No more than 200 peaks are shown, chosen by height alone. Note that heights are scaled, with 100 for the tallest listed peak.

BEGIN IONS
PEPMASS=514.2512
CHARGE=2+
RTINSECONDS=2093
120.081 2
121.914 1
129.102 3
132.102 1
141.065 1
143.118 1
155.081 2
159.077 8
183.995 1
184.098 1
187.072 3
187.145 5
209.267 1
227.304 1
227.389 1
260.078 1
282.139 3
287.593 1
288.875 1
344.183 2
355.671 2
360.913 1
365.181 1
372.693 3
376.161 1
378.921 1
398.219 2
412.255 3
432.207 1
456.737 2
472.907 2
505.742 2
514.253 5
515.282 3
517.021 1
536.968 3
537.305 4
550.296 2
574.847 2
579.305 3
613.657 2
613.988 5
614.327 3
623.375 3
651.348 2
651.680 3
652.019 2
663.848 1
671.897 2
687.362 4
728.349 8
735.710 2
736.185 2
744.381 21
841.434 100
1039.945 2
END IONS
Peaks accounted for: y1 at 132.102; y4 at 550.296; y5 at 687.362; y5++ at 344.183; y6 at 744.381; y6++ at 372.693; y7 at 841.434; y8++ at 456.737; b2 at 187.072; a2 at 159.077; precursor-NH3++ at 505.742; precursor++ at 514.253; PG internal at 155.081; Imm-F at 120.081
Hits:
1) DAPGHRDFI	98%
Formula: C45H66N14O14 | Precursor error: -0.4 ppm | Matched intensity: 64% | Bond coverage: 6 of 8 | Neutral mass: 1026.488 Da

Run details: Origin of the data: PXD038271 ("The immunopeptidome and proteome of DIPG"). The sample under study is from Homo sapiens. Recorded for this sample: strain: SU-DIPG38; material: cultured cells; health: diffuse intrinsic pontine glioma; medium: tumor stem medium; extract: HLA-A2 peptide pull-down (BB7.2); method: Q Exactive Plus, nanoLC-MS/MS DDA. Protease: none.